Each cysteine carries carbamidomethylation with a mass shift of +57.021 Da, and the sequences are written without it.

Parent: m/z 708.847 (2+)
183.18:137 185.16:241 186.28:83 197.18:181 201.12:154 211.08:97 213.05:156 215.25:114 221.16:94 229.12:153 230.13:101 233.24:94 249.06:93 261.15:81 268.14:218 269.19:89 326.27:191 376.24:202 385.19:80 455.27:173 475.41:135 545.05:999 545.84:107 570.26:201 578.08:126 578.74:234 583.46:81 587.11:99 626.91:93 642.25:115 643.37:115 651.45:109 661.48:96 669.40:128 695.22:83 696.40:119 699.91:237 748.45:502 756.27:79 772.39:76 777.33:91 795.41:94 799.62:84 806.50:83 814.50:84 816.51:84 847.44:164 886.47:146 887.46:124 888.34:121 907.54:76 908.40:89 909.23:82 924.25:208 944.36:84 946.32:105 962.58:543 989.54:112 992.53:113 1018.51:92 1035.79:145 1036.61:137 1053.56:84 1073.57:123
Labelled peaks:
376.24  y3
475.41  y4
661.48  y6
748.45  y7
847.44  y8
962.58  y9
213.05  b2
326.27  b3
455.27  b4
570.26  b5
669.40  b6
756.27  b7
643.37  y6-18
1073.57  y10-18
185.16  a2
651.45  y12^2 or b6-18
699.91  parent-18^2
Possible sequences:
- DPLEDVSADVTQK (high)
PTMs: none
Share of listed intensity explained: 36%
Bond coverage: 8 of 12
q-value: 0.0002
Neutral mass: 1415.679 Da

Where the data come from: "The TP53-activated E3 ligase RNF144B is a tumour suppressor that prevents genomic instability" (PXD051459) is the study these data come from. Biological source: Mus musculus. Sample conditions: material: oncogene-expressing (E1A, HRas G12V) mouse embryonic fibroblasts; genotype: Rnf144b knockdown (shRNA); medium: DMEM with 10% FBS. Enzyme used for proteolysis: trypsin. Which instrument and fragmentation? Orbitrap Eclipse and HCD. Fragments were measured at unit resolution, so match them within 0.5 m/z.